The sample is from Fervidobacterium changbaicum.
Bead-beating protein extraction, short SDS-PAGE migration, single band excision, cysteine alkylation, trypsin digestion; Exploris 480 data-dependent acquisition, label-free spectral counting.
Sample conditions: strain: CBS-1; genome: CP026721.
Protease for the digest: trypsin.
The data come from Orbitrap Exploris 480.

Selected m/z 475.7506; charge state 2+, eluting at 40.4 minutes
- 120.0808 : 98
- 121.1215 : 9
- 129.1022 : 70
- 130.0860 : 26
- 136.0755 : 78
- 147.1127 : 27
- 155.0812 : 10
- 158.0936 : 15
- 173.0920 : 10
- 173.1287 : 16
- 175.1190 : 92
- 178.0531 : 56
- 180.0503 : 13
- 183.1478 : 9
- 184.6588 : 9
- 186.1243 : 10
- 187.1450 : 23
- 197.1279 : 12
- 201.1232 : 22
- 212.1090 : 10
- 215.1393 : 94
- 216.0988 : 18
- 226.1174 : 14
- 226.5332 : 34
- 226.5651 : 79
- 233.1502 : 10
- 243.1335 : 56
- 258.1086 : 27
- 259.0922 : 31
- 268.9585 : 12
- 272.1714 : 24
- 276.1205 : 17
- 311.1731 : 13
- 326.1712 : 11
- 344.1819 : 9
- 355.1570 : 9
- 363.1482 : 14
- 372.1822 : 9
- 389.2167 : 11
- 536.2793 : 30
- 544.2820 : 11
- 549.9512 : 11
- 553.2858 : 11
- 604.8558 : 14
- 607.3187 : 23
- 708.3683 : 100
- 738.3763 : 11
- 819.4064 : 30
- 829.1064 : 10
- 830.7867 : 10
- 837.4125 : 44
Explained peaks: 708.3683 (y6) | 120.0808 (imm. F) | 215.1393 (a2) | 175.1190 (y1) | 243.1335 (b2) | 837.4125 (y7) | 819.4064 (y7-H2O) | 536.2793 (y4) | 607.3187 (y5) | 158.0936 (y1-NH3) | 326.1712 (b3-H2O) | 544.2820 (b5-H2O) | 389.2167 (y3) | 155.0812 (internal-TA-H2O) | 173.0920 (internal-TA) | 344.1819 (b3) | 372.1822 (y3-NH3)
Rank 1: IETAFVDR, 99%
Calculated monoisotopic mass: 949.4869 Da
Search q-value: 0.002
Protein's organism: Fervidobacterium changbaicum
Observed mass: 949.487 Da
Order not shown by the fragments: V6-D7